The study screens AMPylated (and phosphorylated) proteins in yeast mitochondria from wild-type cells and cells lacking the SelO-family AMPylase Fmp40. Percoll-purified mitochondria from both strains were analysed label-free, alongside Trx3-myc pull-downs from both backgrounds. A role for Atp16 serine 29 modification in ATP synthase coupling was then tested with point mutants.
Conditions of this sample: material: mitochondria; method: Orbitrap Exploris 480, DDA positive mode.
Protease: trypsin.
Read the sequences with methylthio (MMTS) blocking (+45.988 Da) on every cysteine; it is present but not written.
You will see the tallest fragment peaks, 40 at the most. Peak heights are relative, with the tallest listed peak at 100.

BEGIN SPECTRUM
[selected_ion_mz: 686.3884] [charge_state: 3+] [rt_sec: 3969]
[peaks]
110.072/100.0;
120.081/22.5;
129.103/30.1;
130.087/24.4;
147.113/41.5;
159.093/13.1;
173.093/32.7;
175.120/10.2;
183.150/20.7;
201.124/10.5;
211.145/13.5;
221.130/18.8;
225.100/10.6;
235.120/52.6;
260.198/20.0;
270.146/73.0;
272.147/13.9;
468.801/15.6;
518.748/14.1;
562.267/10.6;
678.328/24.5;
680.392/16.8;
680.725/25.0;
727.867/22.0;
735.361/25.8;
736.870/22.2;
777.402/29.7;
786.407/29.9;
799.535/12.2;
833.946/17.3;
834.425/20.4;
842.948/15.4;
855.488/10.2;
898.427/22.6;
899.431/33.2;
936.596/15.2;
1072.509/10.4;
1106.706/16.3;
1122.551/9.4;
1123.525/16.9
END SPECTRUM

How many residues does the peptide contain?
A total of 20 residues.

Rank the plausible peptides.
  HPLTGGGMTVGLHDVVLLIK | near certain

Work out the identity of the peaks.
- 110.072: immonium H
- 129.103: y1-H2O
- 130.087: y1-NH3
- 147.113: y1
- 183.150: PL-CO internal
- 201.124: TV internal
- 211.145: PL internal
- 235.120: b2
- 260.198: y2
- 468.801: y8²⁺
- 678.328: b14-H2O²⁺
- 680.392: precursor-H2O³⁺
- 680.725: precursor-NH3³⁺
- 727.867: b15-H2O²⁺
- 736.870: b15²⁺
- 777.402: b16-H2O²⁺
- 786.407: b16²⁺
- 799.535: y7
- 833.946: b17-H2O²⁺
- 842.948: b17²⁺
- 855.488: y17²⁺
- 936.596: y8
- 1106.706: y10

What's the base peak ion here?
m/z 110.072 is due to immonium H, that is, the immonium ion of histidine.

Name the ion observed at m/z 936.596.
m/z: 936.596 | Ion: y8 | Description: the last 8 residues (HDVVLLIK), charge 1+

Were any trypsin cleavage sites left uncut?
The peptide contains none.